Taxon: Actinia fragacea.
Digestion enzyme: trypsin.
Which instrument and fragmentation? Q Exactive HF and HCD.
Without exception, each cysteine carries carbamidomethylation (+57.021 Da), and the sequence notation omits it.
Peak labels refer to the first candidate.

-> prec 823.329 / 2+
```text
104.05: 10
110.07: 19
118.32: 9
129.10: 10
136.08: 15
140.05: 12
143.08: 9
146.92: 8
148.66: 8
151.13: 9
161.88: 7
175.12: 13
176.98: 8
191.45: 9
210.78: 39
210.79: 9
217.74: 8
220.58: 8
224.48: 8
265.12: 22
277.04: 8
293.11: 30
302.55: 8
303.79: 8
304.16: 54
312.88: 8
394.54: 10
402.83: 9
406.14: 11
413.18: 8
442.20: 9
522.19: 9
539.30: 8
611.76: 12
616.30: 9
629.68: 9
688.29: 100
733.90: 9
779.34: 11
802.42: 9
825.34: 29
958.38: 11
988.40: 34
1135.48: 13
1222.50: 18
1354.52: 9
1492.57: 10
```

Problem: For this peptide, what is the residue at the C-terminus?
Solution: Residue: arginine (R).

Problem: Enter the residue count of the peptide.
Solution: 13 amino acid residues.

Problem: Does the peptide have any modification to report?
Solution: No, none.

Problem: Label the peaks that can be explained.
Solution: 104.05 [Imm-M], 110.07 [Imm-H], 136.08 [Imm-Y], 175.12 [y1], 265.12 [a2], 293.11 [b2], 304.16 [y2], 406.14 [b3-H2O], 413.18 [y7++], 611.76 [y10++], 688.29 [y6], 825.34 [y7], 958.38 [b7], 988.40 [y8], 1135.48 [y9], 1222.50 [y10]

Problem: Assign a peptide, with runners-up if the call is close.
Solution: EYMSFYHPGDDER
ID confidence: 0.99

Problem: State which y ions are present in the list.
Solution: y1, y2, y6, y7, y8, y9 and y10.

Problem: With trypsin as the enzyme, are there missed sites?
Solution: None.

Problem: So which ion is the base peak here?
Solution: m/z 688.29 corresponds to y6, i.e. the last 6 residues (PGDDER), charge 1+.